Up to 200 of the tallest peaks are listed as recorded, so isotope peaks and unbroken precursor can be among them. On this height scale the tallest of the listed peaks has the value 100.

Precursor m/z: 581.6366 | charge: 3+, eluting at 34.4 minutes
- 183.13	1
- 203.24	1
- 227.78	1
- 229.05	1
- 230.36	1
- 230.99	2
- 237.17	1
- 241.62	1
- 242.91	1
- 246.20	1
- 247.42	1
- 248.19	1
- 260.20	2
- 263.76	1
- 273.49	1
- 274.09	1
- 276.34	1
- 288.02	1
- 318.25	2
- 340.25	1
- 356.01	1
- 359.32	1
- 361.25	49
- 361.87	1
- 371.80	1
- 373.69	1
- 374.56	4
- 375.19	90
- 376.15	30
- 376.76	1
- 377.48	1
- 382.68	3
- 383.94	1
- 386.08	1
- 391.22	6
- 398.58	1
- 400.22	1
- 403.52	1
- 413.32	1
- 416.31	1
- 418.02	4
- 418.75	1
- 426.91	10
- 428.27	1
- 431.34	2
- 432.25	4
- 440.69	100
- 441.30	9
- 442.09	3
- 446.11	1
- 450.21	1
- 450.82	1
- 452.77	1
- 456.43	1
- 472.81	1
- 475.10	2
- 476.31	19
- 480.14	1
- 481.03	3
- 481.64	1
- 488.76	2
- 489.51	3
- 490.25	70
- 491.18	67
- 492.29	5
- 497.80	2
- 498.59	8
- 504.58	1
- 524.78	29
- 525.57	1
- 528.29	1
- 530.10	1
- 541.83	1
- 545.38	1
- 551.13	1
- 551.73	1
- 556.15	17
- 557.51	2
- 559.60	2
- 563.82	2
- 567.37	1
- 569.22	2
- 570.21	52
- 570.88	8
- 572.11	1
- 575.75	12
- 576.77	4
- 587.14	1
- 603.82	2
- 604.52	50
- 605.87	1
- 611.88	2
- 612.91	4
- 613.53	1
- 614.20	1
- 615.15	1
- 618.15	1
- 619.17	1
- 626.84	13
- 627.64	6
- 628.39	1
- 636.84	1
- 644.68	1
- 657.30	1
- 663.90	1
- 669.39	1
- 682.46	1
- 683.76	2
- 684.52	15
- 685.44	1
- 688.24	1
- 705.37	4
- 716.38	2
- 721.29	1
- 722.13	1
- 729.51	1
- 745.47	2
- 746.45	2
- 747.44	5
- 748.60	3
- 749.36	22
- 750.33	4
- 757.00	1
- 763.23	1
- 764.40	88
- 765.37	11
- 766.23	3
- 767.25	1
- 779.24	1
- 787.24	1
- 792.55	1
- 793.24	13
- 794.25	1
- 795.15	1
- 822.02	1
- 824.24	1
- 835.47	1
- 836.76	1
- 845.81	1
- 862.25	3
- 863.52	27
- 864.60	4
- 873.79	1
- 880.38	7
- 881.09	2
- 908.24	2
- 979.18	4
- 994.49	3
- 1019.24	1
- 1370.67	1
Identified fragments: 604.52 (y3 +LDK[TMT6plex]), 764.40 (y4 +C[Carbamidomethyl]), 382.68 (y4^2+), 863.52 (y5 +V), 994.49 (y6 +M), 749.36 (b5), 375.19 (b5^2+), 880.38 (b6 +M), 440.69 (b6^2+), 490.25 (b7^2+ +V), 570.21 (b8^2+ +C[Carbamidomethyl]), 626.84 (b9^2+ +L), 684.52 (b10^2+ +D), 747.44 (y4-NH3), 575.75 (precursor-H2O^3+), 750.33 (b5 isotope), 765.37 (y4 isotope), 864.60 (y5 isotope)
Putative peptide: [TMT6plex]-DID[Dehydrated]GHMVC[Carbamidomethyl]LDK[TMT6plex]
Posterior probability: 80%
Not ruled out: [TMT6plex]-D[Dehydrated]IDGHMVC[Carbamidomethyl]LDK[TMT6plex], probability 5%
Protein's organism: Mus musculus

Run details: The study covers Homo sapiens and Mus musculus. Conditions of this sample: material: sorted blood reticulocytes; method: TMT multiplexed, SPS-MS3 with FAIMS; fraction: BPRP fraction 01. The proteins had been digested by trypsin. The peptide ions were fragmented by CID. Expect fragment mass errors of up to 0.5 m/z.